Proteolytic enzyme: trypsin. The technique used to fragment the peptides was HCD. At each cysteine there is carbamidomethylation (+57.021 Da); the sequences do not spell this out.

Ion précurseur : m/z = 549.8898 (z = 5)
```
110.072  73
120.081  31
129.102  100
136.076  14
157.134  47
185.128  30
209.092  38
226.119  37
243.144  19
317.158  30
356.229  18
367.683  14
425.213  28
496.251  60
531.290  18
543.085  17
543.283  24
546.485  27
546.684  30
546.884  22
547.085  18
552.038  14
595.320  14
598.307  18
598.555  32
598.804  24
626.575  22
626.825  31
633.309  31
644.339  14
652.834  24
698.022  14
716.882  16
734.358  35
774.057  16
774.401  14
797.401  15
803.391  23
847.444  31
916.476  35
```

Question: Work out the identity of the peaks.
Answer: 425.213 y3, 496.251 y4, 633.309 y5, 317.158 y5^2, 734.358 y6, 367.683 y6^2, 847.444 y7, 531.290 y9^2, 595.320 y11^2, 652.834 y12^2, 716.882 y13^2, 644.339 y17^3, 797.401 y21^3, 243.144 b2, 356.229 b3, 774.401 b21^3, 226.119 b2-17, 546.485 p-17^5, 157.134 internal IA-28, 185.128 internal IA, 110.072 imm(H), 120.081 imm(F), 136.076 imm(Y), 546.684 p-17^5 13C, 546.884 p-17^5 13C2, 547.085 p-17^5 13C3

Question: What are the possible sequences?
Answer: NKIADLCHTFIKDGATILTHAYSR, high

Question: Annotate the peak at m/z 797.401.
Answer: The ion observed at m/z 797.401 is y21^3. It represents the last 21 residues (ADLCHTFIKDGATILTHAYSR), charge 3+.